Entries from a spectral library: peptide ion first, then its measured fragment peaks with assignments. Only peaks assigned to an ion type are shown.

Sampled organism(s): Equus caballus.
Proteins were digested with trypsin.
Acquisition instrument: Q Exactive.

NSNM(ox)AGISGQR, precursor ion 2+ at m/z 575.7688
BEGIN PEAKS
- 174.087  24 <a2>
- 175.119  33 <y1>
- 202.083  38 <b2>
- 262.086  15 <internal-NM(ox)>
- 299.099  11 <b3-17>
- 360.199  18 <y3>
- 430.204  11 <y4-17>
- 447.231  73 <y4>
- 463.162  8 <b4>
- 560.317  22 <y5>
- 617.337  100 <y6>
- 688.374  82 <y7>
- 771.413  28 <y8-64>
- 835.405  12 <y8>
- 885.452  16 <y9-64>
END PEAKS
Assignment confidence: confident